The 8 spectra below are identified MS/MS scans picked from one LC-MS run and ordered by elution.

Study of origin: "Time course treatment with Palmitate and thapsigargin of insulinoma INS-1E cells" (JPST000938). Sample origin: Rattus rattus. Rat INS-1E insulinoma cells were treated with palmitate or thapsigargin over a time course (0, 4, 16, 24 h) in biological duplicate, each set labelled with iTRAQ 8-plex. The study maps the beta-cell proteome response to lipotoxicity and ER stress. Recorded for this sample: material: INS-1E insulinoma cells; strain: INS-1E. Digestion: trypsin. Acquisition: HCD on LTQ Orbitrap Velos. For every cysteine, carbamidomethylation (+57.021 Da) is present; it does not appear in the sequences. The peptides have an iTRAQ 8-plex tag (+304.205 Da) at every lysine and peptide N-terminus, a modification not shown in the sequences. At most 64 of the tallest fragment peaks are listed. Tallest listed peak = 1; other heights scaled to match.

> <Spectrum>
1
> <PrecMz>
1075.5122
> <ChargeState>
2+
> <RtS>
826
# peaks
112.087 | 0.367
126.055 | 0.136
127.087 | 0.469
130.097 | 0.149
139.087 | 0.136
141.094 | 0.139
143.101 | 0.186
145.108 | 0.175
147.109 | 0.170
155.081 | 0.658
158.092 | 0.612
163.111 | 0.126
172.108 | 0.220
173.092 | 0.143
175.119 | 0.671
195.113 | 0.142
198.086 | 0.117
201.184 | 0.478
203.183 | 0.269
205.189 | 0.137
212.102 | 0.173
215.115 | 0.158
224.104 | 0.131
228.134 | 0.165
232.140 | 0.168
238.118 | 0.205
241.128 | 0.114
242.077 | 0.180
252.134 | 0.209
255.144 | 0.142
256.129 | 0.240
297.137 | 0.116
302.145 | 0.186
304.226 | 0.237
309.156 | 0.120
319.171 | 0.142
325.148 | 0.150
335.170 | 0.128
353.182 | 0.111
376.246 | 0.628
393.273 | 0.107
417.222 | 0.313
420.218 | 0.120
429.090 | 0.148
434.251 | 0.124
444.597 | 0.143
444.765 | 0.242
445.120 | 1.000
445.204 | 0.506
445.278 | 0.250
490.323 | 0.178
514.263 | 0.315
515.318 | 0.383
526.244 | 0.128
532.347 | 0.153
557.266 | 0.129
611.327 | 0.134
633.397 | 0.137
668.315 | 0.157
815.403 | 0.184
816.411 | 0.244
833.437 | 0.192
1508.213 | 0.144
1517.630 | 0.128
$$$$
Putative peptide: AREGDCGLGDSGPPGTSGR [90%]
Annotation: {"112.087": "R-NH3 immonium", "158.092": "y1-NH3+", "175.119": "y1+", "215.115": "y2-NH3+", "228.134": "internal GLG", "232.140": "y2+", "238.118": "internal PGT-H2O", "252.134": "internal GPP", "256.129": "internal PGT", "302.145": "y3-NH3+", "309.156": "internal GPPG", "319.171": "y3+", "353.182": "internal PPGT", "376.246": "b1+", "420.218": "y4+", "515.318": "b2-NH3+", "532.347": "b2+", "557.266": "y6-NH3+", "633.397": "a3+", "668.315": "b10++", "815.403": "y9+", "816.411": "b5-NH3+", "833.437": "b5+"}

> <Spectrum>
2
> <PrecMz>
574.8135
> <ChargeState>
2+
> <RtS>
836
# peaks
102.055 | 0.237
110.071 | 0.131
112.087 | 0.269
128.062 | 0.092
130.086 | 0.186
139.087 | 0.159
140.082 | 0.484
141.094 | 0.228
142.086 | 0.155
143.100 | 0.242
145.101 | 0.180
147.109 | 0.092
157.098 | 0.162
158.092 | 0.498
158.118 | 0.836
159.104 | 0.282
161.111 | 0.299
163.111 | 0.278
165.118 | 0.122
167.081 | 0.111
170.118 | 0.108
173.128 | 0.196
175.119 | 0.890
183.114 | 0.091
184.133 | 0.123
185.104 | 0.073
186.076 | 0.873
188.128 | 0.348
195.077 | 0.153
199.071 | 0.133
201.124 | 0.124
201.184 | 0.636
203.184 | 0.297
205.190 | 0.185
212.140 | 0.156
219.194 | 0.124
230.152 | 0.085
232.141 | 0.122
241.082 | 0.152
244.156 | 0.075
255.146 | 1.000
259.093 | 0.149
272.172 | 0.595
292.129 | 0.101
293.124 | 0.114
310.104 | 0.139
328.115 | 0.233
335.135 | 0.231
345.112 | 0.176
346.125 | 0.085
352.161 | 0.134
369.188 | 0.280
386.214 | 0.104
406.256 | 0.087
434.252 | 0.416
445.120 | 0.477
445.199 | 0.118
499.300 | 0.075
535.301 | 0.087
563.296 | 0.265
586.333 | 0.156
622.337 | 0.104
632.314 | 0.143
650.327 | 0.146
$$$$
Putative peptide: EESLNPR [99%]
Annotation: {"102.055": "E immonium", "112.087": "R-NH3 immonium", "158.092": "y1-NH3+", "175.119": "y1+", "255.146": "y2-NH3+", "272.172": "y2+", "369.188": "y3-NH3+", "386.214": "y3+", "406.256": "a1+", "434.252": "b1+", "499.300": "y4+", "535.301": "a2+", "563.296": "b2+", "586.333": "y5+", "622.337": "a3+", "632.314": "b3-H2O+", "650.327": "b3+"}

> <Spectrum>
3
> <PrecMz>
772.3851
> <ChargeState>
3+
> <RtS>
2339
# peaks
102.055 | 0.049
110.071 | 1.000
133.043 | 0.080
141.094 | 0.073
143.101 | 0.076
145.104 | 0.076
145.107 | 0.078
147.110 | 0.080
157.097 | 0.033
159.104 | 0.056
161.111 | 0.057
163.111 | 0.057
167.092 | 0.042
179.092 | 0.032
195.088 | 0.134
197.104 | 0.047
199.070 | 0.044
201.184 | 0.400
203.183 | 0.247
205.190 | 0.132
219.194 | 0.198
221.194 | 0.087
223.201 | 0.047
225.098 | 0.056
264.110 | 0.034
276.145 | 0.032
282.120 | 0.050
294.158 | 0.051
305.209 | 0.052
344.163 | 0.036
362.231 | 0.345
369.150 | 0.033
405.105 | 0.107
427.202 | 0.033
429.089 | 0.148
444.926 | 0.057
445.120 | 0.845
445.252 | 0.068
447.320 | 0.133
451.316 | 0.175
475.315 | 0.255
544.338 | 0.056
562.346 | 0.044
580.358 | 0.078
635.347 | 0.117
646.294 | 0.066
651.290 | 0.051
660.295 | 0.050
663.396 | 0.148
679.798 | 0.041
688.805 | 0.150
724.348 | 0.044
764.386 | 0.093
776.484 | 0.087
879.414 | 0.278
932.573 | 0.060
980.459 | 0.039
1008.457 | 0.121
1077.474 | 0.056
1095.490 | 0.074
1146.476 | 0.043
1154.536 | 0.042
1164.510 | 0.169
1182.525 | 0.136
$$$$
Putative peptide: GICEDESSHGVIM[Oxidation]EK [99%]
Annotation: {"102.055": "E immonium", "110.071": "H immonium", "133.043": "C(cam) immonium", "157.097": "internal GV", "167.092": "internal HG-CO", "195.088": "internal HG", "197.104": "internal SH-CO", "225.098": "internal SH", "264.110": "internal SHG-H2O", "282.120": "internal SHG", "294.158": "internal HGV", "305.209": "cleaved tag", "362.231": "b1+", "369.150": "internal SSHG", "405.105": "internal CED", "447.320": "a2+", "451.316": "y1+", "475.315": "b2+", "562.346": "y2-H2O+", "580.358": "y2+", "635.347": "b3+", "651.290": "b9-H2O++", "660.295": "b9++", "663.396": "y3-CH4SO+", "679.798": "b10-H2O++", "688.805": "b10++", "764.386": "b4+", "776.484": "y4-CH4SO+", "879.414": "b5+", "932.573": "y6-CH4SO+", "980.459": "a6+", "1008.457": "b6+", "1077.474": "b7-H2O+", "1095.490": "b7+", "1154.536": "a8+", "1164.510": "b8-H2O+", "1182.525": "b8+"}

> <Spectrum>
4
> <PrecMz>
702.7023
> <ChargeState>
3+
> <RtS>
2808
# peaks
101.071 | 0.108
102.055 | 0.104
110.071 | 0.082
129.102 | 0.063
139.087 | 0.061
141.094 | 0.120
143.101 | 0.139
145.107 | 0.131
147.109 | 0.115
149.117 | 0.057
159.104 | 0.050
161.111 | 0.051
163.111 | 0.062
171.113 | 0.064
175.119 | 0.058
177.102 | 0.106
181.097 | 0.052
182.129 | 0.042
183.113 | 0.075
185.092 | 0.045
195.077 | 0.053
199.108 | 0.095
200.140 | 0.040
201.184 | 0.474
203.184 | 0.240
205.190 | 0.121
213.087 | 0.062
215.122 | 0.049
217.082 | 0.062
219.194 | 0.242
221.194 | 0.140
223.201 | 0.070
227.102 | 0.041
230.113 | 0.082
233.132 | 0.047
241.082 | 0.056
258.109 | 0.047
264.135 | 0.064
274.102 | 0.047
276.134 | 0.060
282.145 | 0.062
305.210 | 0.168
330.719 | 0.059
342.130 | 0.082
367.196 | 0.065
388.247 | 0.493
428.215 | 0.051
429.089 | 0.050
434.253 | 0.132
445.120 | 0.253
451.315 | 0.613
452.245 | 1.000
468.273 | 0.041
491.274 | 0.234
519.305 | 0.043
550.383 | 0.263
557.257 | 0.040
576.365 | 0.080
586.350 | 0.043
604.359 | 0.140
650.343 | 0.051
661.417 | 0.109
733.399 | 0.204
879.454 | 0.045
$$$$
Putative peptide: M[Oxidation]PTTQETDGFQVK [90%]
Annotation: {"101.071": "Q immonium", "102.055": "E immonium", "274.102": "internal TDG", "305.210": "cleaved tag", "428.215": "internal PTTQ", "451.315": "y1+", "452.245": "b1+", "550.383": "y2+", "557.257": "internal PTTQE", "586.350": "b3-CH4SO+", "650.343": "b3+", "661.417": "y3-NH3+", "879.454": "b5+"}

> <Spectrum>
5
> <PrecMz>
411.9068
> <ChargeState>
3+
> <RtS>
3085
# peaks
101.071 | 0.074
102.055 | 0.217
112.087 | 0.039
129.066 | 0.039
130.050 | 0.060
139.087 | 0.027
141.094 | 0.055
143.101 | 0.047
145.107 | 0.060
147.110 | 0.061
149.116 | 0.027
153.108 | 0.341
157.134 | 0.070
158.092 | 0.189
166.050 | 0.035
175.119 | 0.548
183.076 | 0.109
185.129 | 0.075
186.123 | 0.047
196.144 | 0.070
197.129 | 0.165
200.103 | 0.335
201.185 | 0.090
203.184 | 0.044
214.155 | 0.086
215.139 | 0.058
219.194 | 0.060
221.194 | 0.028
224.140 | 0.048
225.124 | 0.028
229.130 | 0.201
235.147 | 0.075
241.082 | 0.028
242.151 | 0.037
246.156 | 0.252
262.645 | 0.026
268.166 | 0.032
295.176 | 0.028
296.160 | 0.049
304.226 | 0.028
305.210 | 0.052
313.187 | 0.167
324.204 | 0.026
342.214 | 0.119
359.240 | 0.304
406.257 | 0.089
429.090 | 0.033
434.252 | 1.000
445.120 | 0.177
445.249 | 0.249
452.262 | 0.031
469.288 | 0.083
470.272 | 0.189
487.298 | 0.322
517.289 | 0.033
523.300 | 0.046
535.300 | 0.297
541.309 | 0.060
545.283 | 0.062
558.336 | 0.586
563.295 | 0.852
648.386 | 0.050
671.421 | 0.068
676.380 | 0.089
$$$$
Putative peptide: EEIAQLAR [99%]
Annotation: {"101.071": "Q immonium", "102.055": "E immonium", "112.087": "R-NH3 immonium", "157.134": "internal IA-CO", "158.092": "y1-NH3+", "175.119": "y1+", "185.129": "internal IA", "200.103": "internal AQ", "214.155": "internal QL-CO", "229.130": "y2-NH3+", "242.151": "internal QL", "246.156": "y2+", "305.210": "cleaved tag", "313.187": "internal IAQ", "342.214": "y3-NH3+", "359.240": "y3+", "406.257": "a1+", "434.252": "b1+", "469.288": "y4-H2O+", "470.272": "y4-NH3+", "487.298": "y4+", "535.300": "a2+", "541.309": "y5-NH3+", "545.283": "b2-H2O+", "558.336": "y5+", "563.295": "b2+", "648.386": "a3+", "671.421": "y6+", "676.380": "b3+"}

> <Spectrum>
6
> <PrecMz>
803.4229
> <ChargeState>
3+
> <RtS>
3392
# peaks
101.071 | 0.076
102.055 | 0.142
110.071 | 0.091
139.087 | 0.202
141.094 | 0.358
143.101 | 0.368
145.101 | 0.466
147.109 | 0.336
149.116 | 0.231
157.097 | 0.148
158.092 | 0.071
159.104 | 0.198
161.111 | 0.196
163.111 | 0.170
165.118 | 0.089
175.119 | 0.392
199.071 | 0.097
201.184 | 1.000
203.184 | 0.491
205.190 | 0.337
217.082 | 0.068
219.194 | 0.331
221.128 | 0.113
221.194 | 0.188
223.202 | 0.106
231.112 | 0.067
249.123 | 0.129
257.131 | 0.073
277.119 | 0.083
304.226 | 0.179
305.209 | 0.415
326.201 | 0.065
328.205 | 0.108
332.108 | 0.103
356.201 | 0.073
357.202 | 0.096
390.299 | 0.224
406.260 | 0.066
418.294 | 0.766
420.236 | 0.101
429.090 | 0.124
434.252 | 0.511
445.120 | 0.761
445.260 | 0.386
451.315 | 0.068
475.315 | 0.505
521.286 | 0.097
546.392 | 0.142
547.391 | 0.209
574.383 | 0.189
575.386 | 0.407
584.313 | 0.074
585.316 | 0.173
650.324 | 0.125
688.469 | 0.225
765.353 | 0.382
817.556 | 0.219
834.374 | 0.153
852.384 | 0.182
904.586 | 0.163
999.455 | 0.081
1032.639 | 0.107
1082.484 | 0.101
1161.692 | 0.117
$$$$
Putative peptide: ESEDSFTFEQSPLKR [99%]
Annotation: {"101.071": "Q immonium", "102.055": "E immonium", "158.092": "y1-NH3+", "175.119": "y1+", "305.209": "cleaved tag", "406.260": "a1+", "434.252": "b1+", "521.286": "b2+", "650.324": "b3+", "765.353": "b4+", "817.556": "y4+", "834.374": "b5-H2O+", "852.384": "b5+", "904.586": "y5+", "999.455": "b6+", "1032.639": "y6+", "1082.484": "b7-H2O+", "1161.692": "y7+"}

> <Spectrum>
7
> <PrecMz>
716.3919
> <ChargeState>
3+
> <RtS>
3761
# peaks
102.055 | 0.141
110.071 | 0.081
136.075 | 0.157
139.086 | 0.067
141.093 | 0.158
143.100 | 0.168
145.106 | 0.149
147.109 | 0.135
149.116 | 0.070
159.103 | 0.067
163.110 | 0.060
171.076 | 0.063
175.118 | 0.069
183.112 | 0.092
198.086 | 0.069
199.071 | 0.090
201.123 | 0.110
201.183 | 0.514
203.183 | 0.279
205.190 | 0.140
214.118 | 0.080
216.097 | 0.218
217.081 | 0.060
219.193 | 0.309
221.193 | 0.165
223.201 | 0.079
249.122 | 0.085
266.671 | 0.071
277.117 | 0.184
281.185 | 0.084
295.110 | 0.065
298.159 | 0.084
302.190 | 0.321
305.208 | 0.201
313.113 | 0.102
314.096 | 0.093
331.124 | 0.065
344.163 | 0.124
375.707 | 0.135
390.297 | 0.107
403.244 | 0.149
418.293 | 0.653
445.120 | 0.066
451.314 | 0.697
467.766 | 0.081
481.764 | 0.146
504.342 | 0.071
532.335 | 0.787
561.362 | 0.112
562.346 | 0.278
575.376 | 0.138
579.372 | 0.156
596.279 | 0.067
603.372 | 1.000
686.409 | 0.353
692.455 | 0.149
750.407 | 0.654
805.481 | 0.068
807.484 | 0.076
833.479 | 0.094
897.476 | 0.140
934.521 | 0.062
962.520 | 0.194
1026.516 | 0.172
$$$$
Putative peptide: LNAM[Oxidation]FEVNTDLQK [99%]
Annotation: {"102.055": "E immonium", "198.086": "internal NT-H2O", "199.071": "internal TD-H2O", "214.118": "internal VN", "216.097": "internal NT", "217.081": "internal TD", "249.122": "internal FE-CO", "277.117": "internal FE", "295.110": "internal M[Oxidation]F", "305.208": "cleaved tag", "313.113": "internal NTD-H2O", "331.124": "internal NTD", "390.297": "a1+", "418.293": "b1+", "451.314": "y1+", "504.342": "a2+", "532.335": "b2+", "561.362": "y2-H2O+", "562.346": "y2-NH3+", "575.376": "a3+", "579.372": "y2+", "603.372": "b3+", "686.409": "b4-CH4SO+", "692.455": "y3+", "750.407": "b4+", "807.484": "y4+", "833.479": "b5-CH4SO+", "897.476": "b5+", "962.520": "b6-CH4SO+", "1026.516": "b6+"}

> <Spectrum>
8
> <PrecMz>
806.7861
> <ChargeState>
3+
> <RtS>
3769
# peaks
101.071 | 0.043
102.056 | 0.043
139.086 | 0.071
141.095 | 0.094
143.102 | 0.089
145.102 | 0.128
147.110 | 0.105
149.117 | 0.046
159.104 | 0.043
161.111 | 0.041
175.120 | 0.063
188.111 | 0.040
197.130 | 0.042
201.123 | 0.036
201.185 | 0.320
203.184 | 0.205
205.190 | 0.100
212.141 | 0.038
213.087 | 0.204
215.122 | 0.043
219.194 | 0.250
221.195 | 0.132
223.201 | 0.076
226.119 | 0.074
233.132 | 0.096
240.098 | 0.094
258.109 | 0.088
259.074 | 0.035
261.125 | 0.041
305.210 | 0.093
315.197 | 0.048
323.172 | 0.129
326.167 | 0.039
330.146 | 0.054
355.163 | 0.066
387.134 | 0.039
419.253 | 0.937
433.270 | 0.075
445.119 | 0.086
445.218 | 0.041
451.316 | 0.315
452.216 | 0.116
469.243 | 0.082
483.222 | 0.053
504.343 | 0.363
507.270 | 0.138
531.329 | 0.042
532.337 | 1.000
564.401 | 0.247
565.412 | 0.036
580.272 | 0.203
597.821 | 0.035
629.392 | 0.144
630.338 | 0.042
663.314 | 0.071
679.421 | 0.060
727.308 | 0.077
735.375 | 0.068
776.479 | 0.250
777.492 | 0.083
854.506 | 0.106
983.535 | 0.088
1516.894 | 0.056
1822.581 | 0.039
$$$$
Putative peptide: NLPPQEQM[Oxidation]ISALPDIK [99%]
Annotation: {"101.071": "Q immonium", "102.056": "E immonium", "201.123": "internal IS", "213.087": "internal PD", "226.119": "internal PQ", "233.132": "internal M[Oxidation]I-CO", "240.098": "internal QE-H2O", "258.109": "internal QE", "261.125": "internal M[Oxidation]I", "305.210": "cleaved tag", "323.172": "internal PPQ", "326.167": "internal LPD", "355.163": "internal PQE", "419.253": "b1+", "451.316": "y1+", "452.216": "internal PPQE", "483.222": "internal PQEQ", "504.343": "a2+", "532.337": "b2+", "564.401": "y2+", "565.412": "y2+ iso1", "580.272": "internal PPQEQ", "629.392": "b3+", "679.421": "y3+", "727.308": "internal PPQEQM[Oxidation]", "776.479": "y4+", "777.492": "y4+ iso1", "854.506": "b5+", "983.535": "b6+"}